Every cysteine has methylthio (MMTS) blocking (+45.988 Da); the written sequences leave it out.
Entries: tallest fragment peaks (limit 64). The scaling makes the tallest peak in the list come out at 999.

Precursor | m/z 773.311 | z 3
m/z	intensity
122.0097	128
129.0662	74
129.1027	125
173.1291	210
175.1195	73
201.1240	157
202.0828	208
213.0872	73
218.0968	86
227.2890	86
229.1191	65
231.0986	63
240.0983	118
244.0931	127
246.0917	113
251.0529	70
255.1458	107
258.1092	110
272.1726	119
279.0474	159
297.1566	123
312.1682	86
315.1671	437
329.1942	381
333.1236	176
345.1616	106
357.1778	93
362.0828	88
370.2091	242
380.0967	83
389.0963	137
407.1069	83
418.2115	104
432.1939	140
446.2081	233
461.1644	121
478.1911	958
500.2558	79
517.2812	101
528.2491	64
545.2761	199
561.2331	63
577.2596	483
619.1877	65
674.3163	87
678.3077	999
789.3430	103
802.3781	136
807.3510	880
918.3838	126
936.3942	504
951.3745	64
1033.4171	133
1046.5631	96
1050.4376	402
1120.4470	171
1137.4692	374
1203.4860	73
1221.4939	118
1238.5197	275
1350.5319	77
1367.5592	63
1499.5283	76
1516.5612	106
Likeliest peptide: LSNMVEQCETSNEETVCGPR
Confidence: almost certain
Formula: C89H148N26O36S5 | Calculated mass: 2316.9153 Da | Bond coverage: 18 of 19 | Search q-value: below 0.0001 | Measured neutral mass: 2316.911 Da
Ions assigned: 173.1291 -> a2; 175.1195 -> y1; 201.1240 -> b2; 202.0828 -> internal-SN; 213.0872 -> internal-ET-18; 218.0968 -> internal-NM-28; 229.1191 -> internal-VE; 231.0986 -> internal-ET; 240.0983 -> internal-EQ-18; 244.0931 -> internal-NE; 246.0917 -> internal-NM; 251.0529 -> internal-CE-28; 255.1458 -> y2-17; 258.1092 -> internal-EQ; 272.1726 -> y2; 279.0474 -> internal-CE; 297.1566 -> b3-18; 312.1682 -> y3-17; 315.1671 -> b3; 329.1942 -> y3; 333.1236 -> internal-SNM; 345.1616 -> internal-NMV; 357.1778 -> internal-VEQ; 362.0828 -> internal-CET-18; 380.0967 -> internal-CET; 389.0963 -> internal-EQC-18; 407.1069 -> internal-EQC; 418.2115 -> a4; 432.1939 -> internal-SNMV; 446.2081 -> b4; 461.1644 -> y4-17; 478.1911 -> y4; 517.2812 -> a5; 528.2491 -> b5-17; 545.2761 -> b5; 577.2596 -> y5; 674.3163 -> b6; 678.3077 -> y6; 789.3430 -> y7-18; 802.3781 -> b7; 807.3510 -> y7; 918.3838 -> y8-18; 936.3942 -> y8; 951.3745 -> b8; 1033.4171 -> y9-17; 1050.4376 -> y9; 1120.4470 -> y10-17; 1137.4692 -> y10; 1221.4939 -> y11-17; 1238.5197 -> y11; 1350.5319 -> y12-17; 1367.5592 -> y12; 1499.5283 -> y13-17; 1516.5612 -> y13

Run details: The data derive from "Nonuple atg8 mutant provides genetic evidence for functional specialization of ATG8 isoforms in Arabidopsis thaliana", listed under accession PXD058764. The sample is from Arabidopsis thaliana. Experimental condition: strain: Col-0; material: seedlings, 7-day-old; extract: streptavidin pull-down of biotinylated proteins, on-bead trypsin digest. Digested with trypsin. MS/MS on Orbitrap Exploris 480, fragmentation by HCD.